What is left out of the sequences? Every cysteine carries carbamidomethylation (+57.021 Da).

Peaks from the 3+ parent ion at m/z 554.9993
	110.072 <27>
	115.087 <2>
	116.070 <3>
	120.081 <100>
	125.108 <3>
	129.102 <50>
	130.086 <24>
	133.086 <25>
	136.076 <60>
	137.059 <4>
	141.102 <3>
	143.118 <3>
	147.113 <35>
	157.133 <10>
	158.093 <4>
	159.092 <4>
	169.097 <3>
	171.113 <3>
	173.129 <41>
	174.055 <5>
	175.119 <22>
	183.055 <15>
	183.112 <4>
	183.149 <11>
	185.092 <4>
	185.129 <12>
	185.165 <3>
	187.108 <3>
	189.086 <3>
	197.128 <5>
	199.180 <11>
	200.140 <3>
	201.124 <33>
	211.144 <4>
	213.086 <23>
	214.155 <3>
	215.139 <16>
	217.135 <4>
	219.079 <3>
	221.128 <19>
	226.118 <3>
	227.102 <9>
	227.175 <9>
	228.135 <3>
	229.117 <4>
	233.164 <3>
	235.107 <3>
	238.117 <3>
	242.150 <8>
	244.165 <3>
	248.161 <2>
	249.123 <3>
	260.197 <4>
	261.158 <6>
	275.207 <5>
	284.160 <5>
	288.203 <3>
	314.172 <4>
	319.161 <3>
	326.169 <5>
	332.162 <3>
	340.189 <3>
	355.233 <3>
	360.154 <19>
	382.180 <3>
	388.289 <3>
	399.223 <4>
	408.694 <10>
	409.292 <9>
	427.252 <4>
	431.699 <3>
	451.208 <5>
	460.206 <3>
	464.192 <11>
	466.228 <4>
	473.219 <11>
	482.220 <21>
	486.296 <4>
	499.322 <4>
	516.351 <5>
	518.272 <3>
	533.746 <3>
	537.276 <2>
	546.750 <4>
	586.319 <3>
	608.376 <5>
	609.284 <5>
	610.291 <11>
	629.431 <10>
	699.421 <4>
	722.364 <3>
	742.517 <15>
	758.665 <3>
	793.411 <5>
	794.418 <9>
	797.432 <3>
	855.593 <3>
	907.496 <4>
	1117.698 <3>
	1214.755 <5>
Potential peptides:
1) LATFPDYLLIQLKK, probability 0.99
Modified residues: none | Molecular formula: C81H131N17O20 | Calculated mass: 1661.9756 Da | Intensity explained: 39% | Backbone bonds with an ion: 8 of 13 | From protein: Ubiquitin carboxyl-terminal hydrolase (LOC113501723, A0A7E5WEZ2) | Organism: Trichoplusia ni | Neutral mass: 1661.976 Da
Assignments:
120.081,Imm-F
129.102,y1-H2O
130.086,y1-NH3
136.076,Imm-Y
147.113,y1
157.133,a2
185.129,b2
275.207,y2
355.233,int(LIQ)
360.154,int(FPD)
388.289,y3
499.322,y4-NH3
516.351,y4
629.431,y5
742.517,y6
855.593,y7

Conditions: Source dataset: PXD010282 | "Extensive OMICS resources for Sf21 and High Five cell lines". Species listed for the study: Spodoptera frugiperda and Trichoplusia ni. The sample: strain: Sf21; material: cells; extract: tryptic peptides, high pH reversed-phase prefractionated; method: MaxQuant Andromeda peak list, HCD FTMS. The peptides come from proteins digested with trypsin. Fragment m/z values are singly charged equivalents where a charge could be assigned, and as recorded otherwise.